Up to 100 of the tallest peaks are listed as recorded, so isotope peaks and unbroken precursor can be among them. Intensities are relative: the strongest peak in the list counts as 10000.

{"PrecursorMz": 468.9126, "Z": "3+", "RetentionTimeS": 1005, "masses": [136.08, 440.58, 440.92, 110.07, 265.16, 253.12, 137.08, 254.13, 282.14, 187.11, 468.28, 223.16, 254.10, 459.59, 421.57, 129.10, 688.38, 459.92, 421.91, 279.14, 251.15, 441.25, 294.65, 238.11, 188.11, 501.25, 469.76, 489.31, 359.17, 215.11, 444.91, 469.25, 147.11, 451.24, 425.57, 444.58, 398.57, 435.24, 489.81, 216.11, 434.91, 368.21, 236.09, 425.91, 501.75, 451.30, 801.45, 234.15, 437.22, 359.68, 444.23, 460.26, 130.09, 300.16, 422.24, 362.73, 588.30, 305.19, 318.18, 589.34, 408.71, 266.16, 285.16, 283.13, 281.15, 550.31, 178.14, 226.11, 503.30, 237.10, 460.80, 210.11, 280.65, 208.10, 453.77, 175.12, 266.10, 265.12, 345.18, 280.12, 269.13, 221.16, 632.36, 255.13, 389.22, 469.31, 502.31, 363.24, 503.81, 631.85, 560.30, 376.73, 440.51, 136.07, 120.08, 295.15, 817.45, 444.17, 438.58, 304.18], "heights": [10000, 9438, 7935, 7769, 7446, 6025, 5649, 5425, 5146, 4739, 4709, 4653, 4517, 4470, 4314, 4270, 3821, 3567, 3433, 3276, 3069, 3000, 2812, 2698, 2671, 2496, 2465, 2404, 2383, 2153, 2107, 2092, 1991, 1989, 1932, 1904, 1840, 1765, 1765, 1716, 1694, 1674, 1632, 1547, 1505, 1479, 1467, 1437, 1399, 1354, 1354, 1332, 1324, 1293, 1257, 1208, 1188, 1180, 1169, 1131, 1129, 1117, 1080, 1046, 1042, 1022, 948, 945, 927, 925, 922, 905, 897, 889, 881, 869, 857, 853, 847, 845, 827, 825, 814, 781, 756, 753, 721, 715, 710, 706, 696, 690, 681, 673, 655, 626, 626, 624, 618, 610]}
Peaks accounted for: 110.07: imm H, 129.10: y1-H2O+, 130.09: y1-NH3+, 147.11: y1+, 223.16: a2+, 234.15: y2+, 251.15: b2+, 285.16: VAN internal, 294.65: b5++, 295.15: b5++ 13C, 300.16: EVA internal, 304.18: b3-H2O+, 305.19: y3+, 359.17: b6++, 359.68: b6++ 13C, 408.71: b7++, 444.23: b8++, 451.24: b4+, 501.25: b9++, 501.75: b9++ 13C, 560.30: a5+, 588.30: b5+, 589.34: y6+, 817.45: y8+
Proposed sequence: HLAEHEVANVASK
Estimated confidence: 99%
PTMs: none
Elemental formula: C60H97N19O20
Backbone bonds with an ion: 10 of 12
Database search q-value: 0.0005
Protein's organism: Drosophila melanogaster
Observed mass: 1403.716 Da
Residues the ladder does not order: H1-L2, A3-E4
Further peaks fit a co-eluting peptide: HIADLAGNK, 2+, precursor 469.76. Ions: 318.18: y3+, 389.22: y4+, 437.22: b4+, 502.31: y5+, 550.31: b5+, 801.45: y8+

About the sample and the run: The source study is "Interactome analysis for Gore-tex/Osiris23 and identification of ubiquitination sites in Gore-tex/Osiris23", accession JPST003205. organism=Drosophila melanogaster. Experimental condition: strain: Schneider 2 (S2) cells; material: cultured cells; medium: Sf-900II serum-free medium. Digestion enzyme: trypsin.